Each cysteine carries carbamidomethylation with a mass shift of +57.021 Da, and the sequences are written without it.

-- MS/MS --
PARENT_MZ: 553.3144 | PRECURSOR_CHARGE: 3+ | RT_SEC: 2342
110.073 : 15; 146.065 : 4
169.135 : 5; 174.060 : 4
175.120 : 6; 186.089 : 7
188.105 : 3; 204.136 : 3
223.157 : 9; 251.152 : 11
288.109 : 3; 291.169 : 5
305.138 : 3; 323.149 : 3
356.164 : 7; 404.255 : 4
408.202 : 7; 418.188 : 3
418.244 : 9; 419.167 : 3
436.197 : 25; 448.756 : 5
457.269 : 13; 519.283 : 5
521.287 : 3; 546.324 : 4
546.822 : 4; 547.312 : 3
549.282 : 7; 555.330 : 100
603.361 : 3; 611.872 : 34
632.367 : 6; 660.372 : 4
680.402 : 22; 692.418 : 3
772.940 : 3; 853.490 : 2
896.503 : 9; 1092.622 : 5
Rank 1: [Acetyl]-AGQHLPVPRLEGVSR (prob. 99%)
Molecular formula: C72H120N24O21 | Calculated monoisotopic mass: 1656.9060 Da | Precursor error: +9.3 ppm | Explained intensity: 85% | Source protein: tRNA wybutosine-synthesizing protein 5 (TYW5, A2RUC4) | Residues: 2-16 | Species: Homo sapiens | Measured neutral mass: 1656.921 Da | Residues the ladder does not order: G2-Q3, P6-V7, P8-R9, L10-E11, G12-S14
Identified fragments: 555.330 y10(2+), 611.872 y11(2+), 436.197 b4, 680.402 y12(2+), 110.073 imm H, 457.269 y8(2+), 251.152 internal HL, 418.244 y4, 896.503 y8-NH3, 223.157 internal HL-CO, 186.089 internal GQ, 408.202 a4, 549.282 b5, 175.120 y1, 448.756 y8-NH3(2+), 1092.622 y10-NH3, 660.372 y6, 546.822 y10-H2O(2+) iso1, 546.324 y10-H2O(2+), 418.188 b4-H2O, 547.312 parent-H2O(3+), 323.149 internal GQH, 419.167 b4-NH3, 521.287 a5, 772.940 y14(2+), 692.418 internal PVPRLE, 603.361 y11-NH3(2+)

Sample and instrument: Source species: Homo sapiens. Proteolysis was carried out with trypsin. Fragmentation: HCD.